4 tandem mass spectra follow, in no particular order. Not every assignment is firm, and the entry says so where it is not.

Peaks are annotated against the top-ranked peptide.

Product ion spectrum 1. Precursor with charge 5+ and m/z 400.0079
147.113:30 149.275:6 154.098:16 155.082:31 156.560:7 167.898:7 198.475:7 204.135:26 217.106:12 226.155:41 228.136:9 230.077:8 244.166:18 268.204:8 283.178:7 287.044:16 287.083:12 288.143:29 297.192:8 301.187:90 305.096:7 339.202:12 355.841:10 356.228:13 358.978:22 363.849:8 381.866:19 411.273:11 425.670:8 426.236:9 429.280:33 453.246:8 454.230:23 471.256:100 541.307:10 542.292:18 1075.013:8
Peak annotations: y1 = 147.113, y2 = 204.135, y3 = 301.187, y4 = 429.280, b3 = 356.228, b4 = 471.256, b5 = 542.292, y3-H2O = 283.178, y4-H2O = 411.273, b3-NH3 = 339.202, b4-H2O = 453.246, b4-NH3 = 454.230, int(PG) = 155.082, int(PK) = 226.155, int(LN) = 228.136, int(ND) = 230.077, int(APK) = 297.192, int(APKE) = 426.236
Assignment: KLNDAQAPKEEDNNKPGK [90%]
Calculated mass: 1995.0021 Da
Bonds covered: 7 of 17
Order not fixed by the main ion series: K1-N3, Q6-N14

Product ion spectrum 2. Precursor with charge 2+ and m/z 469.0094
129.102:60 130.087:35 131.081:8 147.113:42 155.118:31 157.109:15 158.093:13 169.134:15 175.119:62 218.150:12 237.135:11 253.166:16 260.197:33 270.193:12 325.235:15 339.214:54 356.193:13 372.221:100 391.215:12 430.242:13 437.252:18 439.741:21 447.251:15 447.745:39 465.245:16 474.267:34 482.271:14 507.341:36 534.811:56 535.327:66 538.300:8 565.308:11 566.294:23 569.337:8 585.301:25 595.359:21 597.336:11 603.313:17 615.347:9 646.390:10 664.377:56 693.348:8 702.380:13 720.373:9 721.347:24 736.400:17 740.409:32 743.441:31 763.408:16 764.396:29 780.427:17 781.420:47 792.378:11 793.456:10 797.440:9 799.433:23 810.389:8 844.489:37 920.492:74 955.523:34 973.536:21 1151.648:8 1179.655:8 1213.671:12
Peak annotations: none made
Assignment: no peptide assigned

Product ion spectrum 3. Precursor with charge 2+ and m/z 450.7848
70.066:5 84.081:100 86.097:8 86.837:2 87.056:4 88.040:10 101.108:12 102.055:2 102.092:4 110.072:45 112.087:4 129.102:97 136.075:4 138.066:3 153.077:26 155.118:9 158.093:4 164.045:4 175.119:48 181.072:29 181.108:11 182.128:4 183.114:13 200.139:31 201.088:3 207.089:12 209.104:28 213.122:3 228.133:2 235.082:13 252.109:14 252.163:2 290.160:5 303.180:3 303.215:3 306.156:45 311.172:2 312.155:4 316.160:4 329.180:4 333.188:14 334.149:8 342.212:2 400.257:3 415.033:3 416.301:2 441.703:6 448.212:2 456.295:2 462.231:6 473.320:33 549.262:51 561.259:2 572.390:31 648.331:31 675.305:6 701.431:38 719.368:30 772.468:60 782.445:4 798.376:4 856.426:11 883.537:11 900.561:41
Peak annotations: y1 = 175.119, y2 = 303.215, y3 = 416.301, y4 = 473.320, y5 = 572.390, y6 = 701.431, y7 = 772.468, b2 = 200.139, b3 = 329.180, y1-NH3 = 158.093, y4-NH3 = 456.295, y6-H2O^2 = 342.212, b2-H2O = 182.128, b2-NH3 = 183.114, b3-H2O = 311.172, b3-NH3 = 312.155, a1 = 101.108, p = 900.561, immonium K-NH3 = 84.081, immonium L/I = 86.097, immonium E = 102.055, immonium R-NH3 = 112.087
Assignment: KAEVGLKR [99%]
Calculated mass: 899.5553 Da
Bonds covered: 7 of 7
Order not fixed by the main ion series: none

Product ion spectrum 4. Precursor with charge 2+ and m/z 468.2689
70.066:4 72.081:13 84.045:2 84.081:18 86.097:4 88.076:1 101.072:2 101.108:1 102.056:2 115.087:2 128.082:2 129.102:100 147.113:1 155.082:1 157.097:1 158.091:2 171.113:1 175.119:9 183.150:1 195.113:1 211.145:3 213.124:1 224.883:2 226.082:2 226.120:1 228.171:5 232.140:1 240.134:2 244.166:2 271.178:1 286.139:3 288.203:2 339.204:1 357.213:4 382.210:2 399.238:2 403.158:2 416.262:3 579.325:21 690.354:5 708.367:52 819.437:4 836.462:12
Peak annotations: y1 = 175.119, y2 = 288.203, y3 = 416.262, y4 = 579.325, y5 = 708.367, y6 = 836.462, b2 = 228.171, b3 = 357.213, y1-NH3 = 158.091, y2-NH3 = 271.178, y3-NH3 = 399.238, y5-H2O = 690.354, y6-NH3 = 819.437, b2-NH3 = 211.145, b3-H2O = 339.204, immonium V = 72.081, immonium E-H2O = 84.045, immonium K-NH3 = 84.081, immonium L/I = 86.097, immonium Q = 101.072, immonium K = 101.108, immonium E = 102.056
Assignment: VKEYQLR [98%]
Calculated mass: 934.5236 Da
Bonds covered: 6 of 6
Order not fixed by the main ion series: none

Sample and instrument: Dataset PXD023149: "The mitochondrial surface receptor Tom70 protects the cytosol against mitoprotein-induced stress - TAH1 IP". This sample is of Saccharomyces cerevisiae origin. The peptides come from proteins digested with trypsin. Source instrument: Q Exactive HF. The peak lists were processed by MaxQuant, which moves fragments of known charge to their 1+ m/z.